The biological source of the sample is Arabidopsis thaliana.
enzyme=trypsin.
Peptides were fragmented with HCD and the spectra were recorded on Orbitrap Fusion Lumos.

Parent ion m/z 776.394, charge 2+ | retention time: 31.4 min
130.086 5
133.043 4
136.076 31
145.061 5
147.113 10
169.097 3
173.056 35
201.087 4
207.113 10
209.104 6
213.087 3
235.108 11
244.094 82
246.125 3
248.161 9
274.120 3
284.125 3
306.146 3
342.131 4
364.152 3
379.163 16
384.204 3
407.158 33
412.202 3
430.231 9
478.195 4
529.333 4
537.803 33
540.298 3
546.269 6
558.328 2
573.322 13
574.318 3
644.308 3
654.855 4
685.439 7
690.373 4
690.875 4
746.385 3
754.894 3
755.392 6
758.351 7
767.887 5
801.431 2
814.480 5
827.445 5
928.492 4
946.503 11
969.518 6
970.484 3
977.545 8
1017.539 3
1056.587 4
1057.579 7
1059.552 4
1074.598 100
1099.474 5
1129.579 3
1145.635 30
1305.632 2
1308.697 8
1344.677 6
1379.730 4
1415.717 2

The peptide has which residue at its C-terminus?
Lysine, written K.

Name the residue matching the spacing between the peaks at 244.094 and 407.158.
Measured gap 163.064 versus residue mass 163.063: a match to tyrosine (Y).

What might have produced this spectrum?
(carb)-EAYAPYERPALTK
Certainty: 0.90

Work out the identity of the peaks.
130.086 [y1-NH3], 136.076 [Imm-Y], 145.061 [a1], 147.113 [y1], 169.097 [internal AP], 173.056 [b1], 207.113 [internal AY-CO], 235.108 [internal AY], 244.094 [b2], 248.161 [y2], 306.146 [internal AYA], 379.163 [a3], 407.158 [b3], 478.195 [b4], 529.333 [y5], 537.803 [y9++], 546.269 [internal PYER], 573.322 [y10++], 644.308 [b11-NH3++], 654.855 [y11++], 685.439 [y6], 690.373 [y12++], 690.875 [y12++ iso1], 767.887 [parent-NH3++], 814.480 [y7], 977.545 [y8], 1056.587 [y9-H2O], 1057.579 [y9-NH3], 1074.598 [y9], 1145.635 [y10], 1308.697 [y11], 1379.730 [y12]